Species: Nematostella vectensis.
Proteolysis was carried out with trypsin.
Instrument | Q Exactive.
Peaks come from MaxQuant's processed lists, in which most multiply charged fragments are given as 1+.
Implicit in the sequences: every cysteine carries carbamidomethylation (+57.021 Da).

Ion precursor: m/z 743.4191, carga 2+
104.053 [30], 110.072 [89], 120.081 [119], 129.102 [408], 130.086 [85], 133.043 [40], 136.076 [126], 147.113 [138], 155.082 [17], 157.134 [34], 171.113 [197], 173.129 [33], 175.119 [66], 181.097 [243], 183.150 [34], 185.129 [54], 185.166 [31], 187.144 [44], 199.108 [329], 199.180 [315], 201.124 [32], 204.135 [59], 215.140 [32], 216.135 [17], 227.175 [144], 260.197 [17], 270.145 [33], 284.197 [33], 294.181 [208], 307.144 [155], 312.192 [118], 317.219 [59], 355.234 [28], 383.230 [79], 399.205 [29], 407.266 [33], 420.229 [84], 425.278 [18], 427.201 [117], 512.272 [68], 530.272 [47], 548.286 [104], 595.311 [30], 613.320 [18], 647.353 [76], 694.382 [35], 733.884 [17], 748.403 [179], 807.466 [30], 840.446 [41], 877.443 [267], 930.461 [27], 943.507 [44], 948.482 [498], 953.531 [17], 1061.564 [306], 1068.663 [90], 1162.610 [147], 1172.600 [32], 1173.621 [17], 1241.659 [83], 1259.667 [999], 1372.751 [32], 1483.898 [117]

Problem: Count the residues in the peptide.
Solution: Residues: 13.

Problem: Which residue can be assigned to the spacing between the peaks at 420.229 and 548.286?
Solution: Observed difference: 128.057. Matching residue: glutamine (Q). Residue mass: 128.059.

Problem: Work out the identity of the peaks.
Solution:
1259.667,y11
948.482,y8
129.102,y1-H2O
199.108,int(PT)
199.180,a2
1061.564,y9
877.443,y7
181.097,int(PT-H2O)
294.181,int(LPT-H2O)
171.113,int(PT-CO)
748.403,y6
307.144,y2
1162.610,y10
227.175,b2
147.113,y1
312.192,int(LPT)
548.286,y4
130.086,y1-NH3
420.229,y3
1241.659,y11-H2O
383.230,int(PTIA)
647.353,y5
512.272,int(PTIAE)
185.129,int(IA)
530.272,y4-H2O
187.144,int(TI-CO)
133.043,immonium C(cam)
157.134,int(IA-CO)
173.129,int(TV-CO)
407.266,b4-H2O
201.124,int(TV)
215.140,int(TI)
1372.751,y12
930.461,y8-H2O
425.278,b4
613.320,int(PTIAET)

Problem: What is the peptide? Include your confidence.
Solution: ILPTIAETVQLCK
Conf.: almost certain

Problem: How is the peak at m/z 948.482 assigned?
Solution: The m/z 948.482 peak is y8, meaning the last 8 residues (AETVQLCK), charge 1+.